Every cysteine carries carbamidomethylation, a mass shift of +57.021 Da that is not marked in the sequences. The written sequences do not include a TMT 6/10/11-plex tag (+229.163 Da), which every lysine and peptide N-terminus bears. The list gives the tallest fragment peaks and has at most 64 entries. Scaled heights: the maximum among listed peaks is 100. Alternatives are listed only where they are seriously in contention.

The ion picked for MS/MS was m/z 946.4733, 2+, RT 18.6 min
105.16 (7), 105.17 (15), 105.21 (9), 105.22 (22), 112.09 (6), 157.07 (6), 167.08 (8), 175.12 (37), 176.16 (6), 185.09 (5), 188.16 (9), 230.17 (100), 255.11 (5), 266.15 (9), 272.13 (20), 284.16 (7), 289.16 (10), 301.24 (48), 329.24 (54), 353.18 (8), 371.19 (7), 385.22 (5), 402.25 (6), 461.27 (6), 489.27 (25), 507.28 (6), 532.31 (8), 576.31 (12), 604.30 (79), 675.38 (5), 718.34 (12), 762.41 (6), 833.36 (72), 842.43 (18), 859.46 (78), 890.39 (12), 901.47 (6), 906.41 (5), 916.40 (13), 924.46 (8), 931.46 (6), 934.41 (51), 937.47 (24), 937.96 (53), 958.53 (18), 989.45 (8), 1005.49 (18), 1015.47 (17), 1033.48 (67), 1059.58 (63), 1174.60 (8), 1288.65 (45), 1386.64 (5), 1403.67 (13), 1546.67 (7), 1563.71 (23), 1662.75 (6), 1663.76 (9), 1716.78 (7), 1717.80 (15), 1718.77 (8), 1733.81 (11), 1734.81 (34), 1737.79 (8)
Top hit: VCDNDTVPSVSSINR
Certainty: firm
Runners-up: -
Modifications: only the fixed ones; Molecular formula: C74[13C]4H131N22[15N]O29S; Theoretical neutral mass: 1890.9308 Da; Cleavages seen: 14 of 14; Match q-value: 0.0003; Order taken from the database: none
Peak annotations:
y1 175.12
y2 289.16
y3 402.25
y5 576.31
y6 675.38
y7 762.41
y8 859.46
y9 958.53
y10 1059.58
y11 1174.60
y12 1288.65
y14 1563.71
b1 329.24
b2 489.27
b3 604.30
b4 718.34
b5 833.36
b6 934.41
b7 1033.48
b11 1403.67
y2-17 272.13
y3-17 385.22
y8-17 842.43
y14-17 1546.67
b6-18 916.40
b7-18 1015.47
b11-17 1386.64
a1 301.24
a2 461.27
a6 906.41
a7 1005.49
parent-18(2+) 937.47
parent-17(2+) 937.96
internal PS-18 167.08
internal PS 185.09
internal VPS-18 266.15
internal VPS 284.16
internal PSVS 371.19
imm R-17 112.09
tag ion 230.17

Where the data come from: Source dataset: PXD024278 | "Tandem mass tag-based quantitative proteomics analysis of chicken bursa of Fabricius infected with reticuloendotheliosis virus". The sample under study is from Gallus gallus. The sample: strain: specific-pathogen-free chicken; material: bursa of Fabricius; fraction: 8. Enzyme: trypsin. Spectra were acquired by HCD fragmentation; the instrument was Q Exactive Plus.